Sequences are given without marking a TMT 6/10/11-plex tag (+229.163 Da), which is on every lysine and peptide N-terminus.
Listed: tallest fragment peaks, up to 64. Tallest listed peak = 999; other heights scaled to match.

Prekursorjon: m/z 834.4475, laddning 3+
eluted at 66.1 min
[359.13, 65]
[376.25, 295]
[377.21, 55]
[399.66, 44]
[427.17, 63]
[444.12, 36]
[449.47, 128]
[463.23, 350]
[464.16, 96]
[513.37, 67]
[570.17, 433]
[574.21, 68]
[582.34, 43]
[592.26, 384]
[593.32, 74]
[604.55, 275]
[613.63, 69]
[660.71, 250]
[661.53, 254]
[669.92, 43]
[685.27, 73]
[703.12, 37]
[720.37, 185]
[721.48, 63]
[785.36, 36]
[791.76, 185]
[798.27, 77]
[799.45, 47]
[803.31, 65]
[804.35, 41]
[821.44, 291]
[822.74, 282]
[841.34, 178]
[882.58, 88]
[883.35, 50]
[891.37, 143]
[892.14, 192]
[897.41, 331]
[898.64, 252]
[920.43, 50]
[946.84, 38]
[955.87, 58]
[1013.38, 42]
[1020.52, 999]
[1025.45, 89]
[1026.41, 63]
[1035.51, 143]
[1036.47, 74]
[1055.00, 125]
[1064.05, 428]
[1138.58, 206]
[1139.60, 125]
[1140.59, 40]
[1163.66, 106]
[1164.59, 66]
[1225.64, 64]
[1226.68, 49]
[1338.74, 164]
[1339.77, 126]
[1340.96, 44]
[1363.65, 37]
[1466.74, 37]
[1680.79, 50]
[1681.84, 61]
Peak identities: 359.13 = b1, 376.25 = y1, 377.21 = y1 M+1, 449.47 = b6 2+, 463.23 = y2, 464.16 = y2 M+1, 570.17 = b3, 574.21 = y3-H2O, 582.34 = y8 2+, 592.26 = y3, 593.32 = y3 M+1, 604.55 = b9-H2O 2+, 669.92 = b10 2+, 720.37 = y4, 721.48 = y4 M+1, 791.76 = b12 2+, 798.27 = b5, 799.45 = b5 M+1, 821.44 = y5, 841.34 = b13 2+, 882.58 = b14-H2O 2+, 891.37 = b14 2+, 897.41 = b6, 920.43 = y6, 1020.52 = b16 2+, 1025.45 = b7, 1026.41 = b7 M+1, 1035.51 = y7, 1036.47 = y7 M+1, 1055.00 = b17-H2O 2+ or b17-NH3 2+, 1138.58 = b8, 1139.60 = b8 M+1, 1163.66 = y8, 1164.59 = y8 M+1, 1225.64 = b9, 1226.68 = b9 M+1, 1338.74 = b10, 1339.77 = b10 M+1, 1363.65 = y10, 1466.74 = b11, 1680.79 = b13, 1681.84 = b13 M+1
Candidates:
1) EPNPMVQLSIQDVTQESK, probability 0.99
Formula: C102[13C]8H183N25[15N]2O36S; Monoisotopic mass: 2500.3249 Da; Precursor error: -1.7 ppm; Intensity explained: 73%; Bonds covered: 15 of 17; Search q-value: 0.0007; Measured neutral mass: 2500.321 Da; Stretches of unproven order: P2-N3, P4-M5

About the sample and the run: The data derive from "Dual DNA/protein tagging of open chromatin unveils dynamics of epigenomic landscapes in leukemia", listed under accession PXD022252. The sample analysed here came from Homo sapiens. Recorded for this sample: material: nuclear lysate; extract: streptavidin enrichment of biotin-tagged chromatin proteins. Cleavage enzyme: trypsin. The instrument was LTQ Orbitrap, and the fragmentation method was CID. Fragment tolerance: 0.5 m/z.